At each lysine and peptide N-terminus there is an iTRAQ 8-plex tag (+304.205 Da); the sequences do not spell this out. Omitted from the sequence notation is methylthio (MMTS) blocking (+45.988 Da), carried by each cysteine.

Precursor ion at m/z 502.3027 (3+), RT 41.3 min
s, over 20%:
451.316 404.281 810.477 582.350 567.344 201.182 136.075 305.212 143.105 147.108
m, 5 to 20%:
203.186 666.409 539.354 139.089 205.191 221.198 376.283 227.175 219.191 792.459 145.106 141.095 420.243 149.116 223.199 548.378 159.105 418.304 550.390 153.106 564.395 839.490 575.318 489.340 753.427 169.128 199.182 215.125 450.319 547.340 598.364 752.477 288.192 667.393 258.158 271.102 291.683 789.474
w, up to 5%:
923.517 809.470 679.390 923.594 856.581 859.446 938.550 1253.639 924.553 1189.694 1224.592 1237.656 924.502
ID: VYVSGLMK
Posterior probability: 99%
Modified residues: only the fixed ones
Precursor mass error: -5.4 ppm
Share of listed intensity explained: 53%
Observed mass: 1503.886 Da
Matched peaks:
ion	m/z
y1	451.32
b1	404.28
b5	810.48
y2	582.35
b2	567.34
immonium Y	136.08
whole tag	305.21
b3	666.41
a2	539.35
a1	376.28
b5-H2O	792.46
y5	839.49
y4	752.48
y2(2+)	291.68
y6	938.55

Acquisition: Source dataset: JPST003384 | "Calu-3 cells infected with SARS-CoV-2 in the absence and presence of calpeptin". The sample was prepared from Homo sapiens. Cell lysate proteins digested and fractionated (apparently cation exchange, CEX fractions); 85 min LC gradient on a TripleTOF 5600. The sample: strain: Calu-3; material: cells. Protease used: trypsin. Which instrument? TripleTOF 5600.